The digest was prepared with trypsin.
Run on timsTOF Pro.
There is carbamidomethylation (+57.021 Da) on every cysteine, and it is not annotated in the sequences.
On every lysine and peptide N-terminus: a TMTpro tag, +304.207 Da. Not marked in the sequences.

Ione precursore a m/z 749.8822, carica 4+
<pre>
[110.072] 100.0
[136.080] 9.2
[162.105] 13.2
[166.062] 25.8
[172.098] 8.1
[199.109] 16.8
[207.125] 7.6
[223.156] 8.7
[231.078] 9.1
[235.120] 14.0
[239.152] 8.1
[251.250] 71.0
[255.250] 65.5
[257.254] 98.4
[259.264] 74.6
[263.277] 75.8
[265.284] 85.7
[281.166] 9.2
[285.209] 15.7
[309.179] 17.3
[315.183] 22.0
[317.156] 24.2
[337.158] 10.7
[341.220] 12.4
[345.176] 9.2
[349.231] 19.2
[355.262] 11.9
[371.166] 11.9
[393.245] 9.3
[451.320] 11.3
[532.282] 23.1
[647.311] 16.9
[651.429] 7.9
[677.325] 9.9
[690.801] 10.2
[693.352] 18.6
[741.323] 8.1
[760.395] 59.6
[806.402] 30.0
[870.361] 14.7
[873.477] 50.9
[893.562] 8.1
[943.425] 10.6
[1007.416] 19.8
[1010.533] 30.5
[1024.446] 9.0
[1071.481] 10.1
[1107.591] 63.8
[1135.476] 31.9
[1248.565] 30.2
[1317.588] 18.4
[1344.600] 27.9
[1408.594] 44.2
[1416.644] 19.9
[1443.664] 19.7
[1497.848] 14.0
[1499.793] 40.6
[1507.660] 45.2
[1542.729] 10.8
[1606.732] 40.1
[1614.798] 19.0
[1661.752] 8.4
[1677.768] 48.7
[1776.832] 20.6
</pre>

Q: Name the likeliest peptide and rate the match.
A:
1) M[+15.9949]CEEHQLCVVAVLPHILDTGAAGR | 0.99

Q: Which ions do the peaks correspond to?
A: {"110.072": "H immonium", "1107.591": "y11", "760.395": "y8", "873.477": "y9", "1677.768": "b11", "1507.660": "b9", "1408.594": "b8", "1606.732": "b10", "1135.476": "b6", "1010.533": "y10", "1248.565": "b7", "1344.600": "b8-CH4SO", "532.282": "y6", "1776.832": "b12", "1007.416": "b5", "1443.664": "b9-CH4SO", "647.311": "y7", "870.361": "b4", "1542.729": "b10-CH4SO", "943.425": "b5-CH4SO", "1071.481": "b6-CH4SO", "677.325": "b3-CH4SO", "741.323": "b3"}

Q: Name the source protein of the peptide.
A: Protein disulfide-isomerase A6 (Pdia6, A0A8C2MCQ6), residues 295 to 318 (other genes whose proteins hold it: 1).

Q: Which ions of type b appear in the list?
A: b3, b4, b5, b6, b7, b8, b9, b10, b11 and b12.

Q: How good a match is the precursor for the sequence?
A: With a calculated m/z of 749.8823, the error comes to -0.2 ppm.

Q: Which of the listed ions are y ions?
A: y6, y7, y8, y9, y10 and y11.